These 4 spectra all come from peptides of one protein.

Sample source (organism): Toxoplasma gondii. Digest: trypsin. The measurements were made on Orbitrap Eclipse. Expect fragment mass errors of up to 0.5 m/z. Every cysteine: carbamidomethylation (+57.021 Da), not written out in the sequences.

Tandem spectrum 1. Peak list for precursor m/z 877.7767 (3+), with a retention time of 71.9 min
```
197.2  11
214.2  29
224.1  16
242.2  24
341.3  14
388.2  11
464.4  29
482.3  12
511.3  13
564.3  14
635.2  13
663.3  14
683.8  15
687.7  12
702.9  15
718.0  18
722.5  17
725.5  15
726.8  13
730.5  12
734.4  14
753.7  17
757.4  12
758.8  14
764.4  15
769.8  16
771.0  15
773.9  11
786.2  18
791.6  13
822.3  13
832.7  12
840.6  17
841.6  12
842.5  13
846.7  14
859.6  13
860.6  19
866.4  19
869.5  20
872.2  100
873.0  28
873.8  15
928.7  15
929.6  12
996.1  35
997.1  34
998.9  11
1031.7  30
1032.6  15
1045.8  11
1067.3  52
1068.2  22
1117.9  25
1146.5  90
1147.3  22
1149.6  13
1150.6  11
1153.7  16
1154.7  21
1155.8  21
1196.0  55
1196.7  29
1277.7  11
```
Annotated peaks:
y5: 564.3
y6: 663.3
y7: 734.4
y11: 1149.6
y12: 1277.7
y16^2: 846.7
y19^2: 996.1
y20^2: 1031.7
y21^2: 1067.3
y22^2: 1117.9
y23^2: 1146.5
y24^2: 1196.0
b2: 242.2
b3: 341.3
b2-H2O: 224.1
a2: 214.2
b5-NH3 or y9^2: 482.3
prec-H2O^3: 872.2
y11+i: 1150.6
Peptide candidates:
- QLVGTAAGEIEEGVKADTQAVQDSSK | 99%

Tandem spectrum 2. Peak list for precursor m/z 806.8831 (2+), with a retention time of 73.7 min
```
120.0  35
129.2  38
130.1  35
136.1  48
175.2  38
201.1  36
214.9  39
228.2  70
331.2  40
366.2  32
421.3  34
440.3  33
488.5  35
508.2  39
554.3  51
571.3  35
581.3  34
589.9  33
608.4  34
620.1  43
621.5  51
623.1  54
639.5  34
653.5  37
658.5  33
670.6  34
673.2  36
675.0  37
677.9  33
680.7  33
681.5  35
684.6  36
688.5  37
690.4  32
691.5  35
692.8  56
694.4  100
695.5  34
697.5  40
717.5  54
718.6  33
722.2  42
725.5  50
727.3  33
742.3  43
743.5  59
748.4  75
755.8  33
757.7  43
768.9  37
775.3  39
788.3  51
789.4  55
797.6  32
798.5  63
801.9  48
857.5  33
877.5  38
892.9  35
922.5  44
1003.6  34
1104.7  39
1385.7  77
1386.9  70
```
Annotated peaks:
y1: 175.2
y3: 331.2
y6: 694.4
y8: 922.5
y11^2: 621.5
y13: 1385.7
y14^2: 757.7
b2: 228.2
imm F: 120.0
y6+i: 695.5
y13+i: 1386.9
Peptide candidates:
- VQGSGDFDISFEVGR | 99%

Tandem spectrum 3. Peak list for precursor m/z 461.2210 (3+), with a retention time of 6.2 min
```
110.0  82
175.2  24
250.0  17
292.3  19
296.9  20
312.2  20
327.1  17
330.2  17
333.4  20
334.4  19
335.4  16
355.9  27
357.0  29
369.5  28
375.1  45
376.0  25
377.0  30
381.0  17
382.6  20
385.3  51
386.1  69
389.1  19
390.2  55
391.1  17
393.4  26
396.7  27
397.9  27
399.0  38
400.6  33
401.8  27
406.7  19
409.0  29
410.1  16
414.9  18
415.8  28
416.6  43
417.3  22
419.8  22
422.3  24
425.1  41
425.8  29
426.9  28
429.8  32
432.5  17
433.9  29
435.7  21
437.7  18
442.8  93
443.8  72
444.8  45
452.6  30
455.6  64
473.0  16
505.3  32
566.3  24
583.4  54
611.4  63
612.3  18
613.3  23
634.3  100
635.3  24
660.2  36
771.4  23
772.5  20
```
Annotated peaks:
y1: 175.2
y3: 390.2
y4: 505.3
y5: 634.3
y6: 771.4
y6^2: 386.1
y10^2: 613.3
b3: 385.3
b5: 611.4
b6^2: 375.1
prec-H2O^3: 455.6
imm H: 110.0
y3+i: 391.1
b5+i: 612.3
y5+i: 635.3
Peptide candidates:
- RVEPEHEDNTR | 99%

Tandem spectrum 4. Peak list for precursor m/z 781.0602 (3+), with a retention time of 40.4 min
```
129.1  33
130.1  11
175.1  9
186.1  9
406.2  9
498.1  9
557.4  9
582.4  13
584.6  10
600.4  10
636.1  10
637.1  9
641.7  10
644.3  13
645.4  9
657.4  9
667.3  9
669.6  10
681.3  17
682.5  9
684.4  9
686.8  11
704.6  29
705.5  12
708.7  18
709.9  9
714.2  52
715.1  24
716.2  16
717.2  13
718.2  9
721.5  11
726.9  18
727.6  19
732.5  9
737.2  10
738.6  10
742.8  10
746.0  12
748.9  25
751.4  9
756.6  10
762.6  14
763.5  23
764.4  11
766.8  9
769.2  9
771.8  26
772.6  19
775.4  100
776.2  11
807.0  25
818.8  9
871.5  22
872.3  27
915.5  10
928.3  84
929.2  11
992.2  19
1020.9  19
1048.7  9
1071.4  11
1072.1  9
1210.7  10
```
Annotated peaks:
y1: 175.1
y13^2: 714.2
y14^2: 771.8
y15^2: 807.0
y16^2: 871.5
y17^2: 928.3
y19^2: 1020.9
y20^2: 1071.4
b6: 600.4
b9: 915.5
b12^2: 644.3
b6-H2O: 582.4
y18^2 or b19^2: 992.2
prec-H2O^3: 775.4
Peptide candidates:
- EATGKLEADELESERGPAVSPR | 99%

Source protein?
MAG1 (MAG1, S8F4K6).

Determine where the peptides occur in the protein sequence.
VQGSGDFDISFEVGR (198-212), EATGKLEADELESERGPAVSPR (226-247), RVEPEHEDNTR (347-357), QLVGTAAGEIEEGVKADTQAVQDSSK (378-403).

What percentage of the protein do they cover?
Covered residues: 74/452 (16%).